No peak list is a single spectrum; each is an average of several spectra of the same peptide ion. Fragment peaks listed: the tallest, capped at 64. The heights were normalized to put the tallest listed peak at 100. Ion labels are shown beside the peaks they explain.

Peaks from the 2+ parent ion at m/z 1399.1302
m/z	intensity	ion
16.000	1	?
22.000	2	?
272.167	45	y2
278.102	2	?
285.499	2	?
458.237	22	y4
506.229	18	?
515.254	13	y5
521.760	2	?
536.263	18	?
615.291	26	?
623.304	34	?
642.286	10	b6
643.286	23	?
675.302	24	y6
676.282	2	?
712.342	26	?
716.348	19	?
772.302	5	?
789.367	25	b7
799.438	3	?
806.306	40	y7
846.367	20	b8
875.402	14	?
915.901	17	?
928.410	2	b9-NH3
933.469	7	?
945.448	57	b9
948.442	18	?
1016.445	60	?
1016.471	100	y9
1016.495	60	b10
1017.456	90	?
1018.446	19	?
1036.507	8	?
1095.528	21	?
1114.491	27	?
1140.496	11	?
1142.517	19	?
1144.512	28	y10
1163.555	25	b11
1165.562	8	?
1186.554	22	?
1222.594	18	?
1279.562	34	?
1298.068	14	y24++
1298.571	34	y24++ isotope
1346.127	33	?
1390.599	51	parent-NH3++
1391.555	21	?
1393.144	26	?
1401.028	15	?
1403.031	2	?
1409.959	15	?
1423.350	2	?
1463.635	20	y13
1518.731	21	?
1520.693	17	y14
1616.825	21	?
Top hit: MAPNEVFGVAFNGGFN[+0.9840]QPIMC[+57.0215]GGEPR
How sure: fairly confident
Modified residues: deamidation on N16 and carbamidomethylation on C21 | Elemental formula: C122H181N33O37S3 | Monoisotopic mass: 2796.2458 Da

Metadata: The sample originates from Zea mays. Peptide fragmentation: CID.